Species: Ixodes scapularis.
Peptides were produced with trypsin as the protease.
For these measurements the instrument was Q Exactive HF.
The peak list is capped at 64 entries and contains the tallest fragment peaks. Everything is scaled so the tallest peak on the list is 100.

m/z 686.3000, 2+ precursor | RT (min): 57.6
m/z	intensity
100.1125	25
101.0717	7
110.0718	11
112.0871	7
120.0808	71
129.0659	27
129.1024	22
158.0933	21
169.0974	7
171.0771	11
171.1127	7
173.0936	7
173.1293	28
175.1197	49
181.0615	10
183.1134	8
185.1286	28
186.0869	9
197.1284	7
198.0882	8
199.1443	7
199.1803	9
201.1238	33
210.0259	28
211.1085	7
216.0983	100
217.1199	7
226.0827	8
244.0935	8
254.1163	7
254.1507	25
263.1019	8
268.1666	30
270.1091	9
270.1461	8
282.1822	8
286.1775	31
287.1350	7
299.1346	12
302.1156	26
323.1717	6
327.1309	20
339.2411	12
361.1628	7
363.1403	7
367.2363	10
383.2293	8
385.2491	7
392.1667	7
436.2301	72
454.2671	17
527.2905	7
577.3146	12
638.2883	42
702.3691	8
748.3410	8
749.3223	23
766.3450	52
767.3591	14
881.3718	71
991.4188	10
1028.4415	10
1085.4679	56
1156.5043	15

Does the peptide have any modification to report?
No modifications to list.

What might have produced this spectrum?
TNAGFDQSDFNR (prob. 99%)

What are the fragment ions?
Imm-Q = 101.0717, Imm-R-NH3 = 112.0871, Imm-F = 120.0808, internal AG = 129.0659, y1-NH3 = 158.0933, y1 = 175.1197, internal NA = 186.0869, b2-H2O = 198.0882, b2 = 216.0983, internal DQ = 244.0935, internal FD = 263.1019, b3-NH3 = 270.1091, b3 = 287.1350, b4-NH3 = 327.1309, y3 = 436.2301, y5 = 638.2883, y6-H2O = 748.3410, y6-NH3 = 749.3223, y6 = 766.3450, y7 = 881.3718, y8 = 1028.4415, y9 = 1085.4679, y10 = 1156.5043

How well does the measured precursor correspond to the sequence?
theoretical_mz=686.2998; error=+0.2 ppm.

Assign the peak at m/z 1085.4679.
m/z 1085.4679 = y9; the last 9 residues (GFDQSDFNR), charge 1+.

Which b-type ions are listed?
b2 and b3.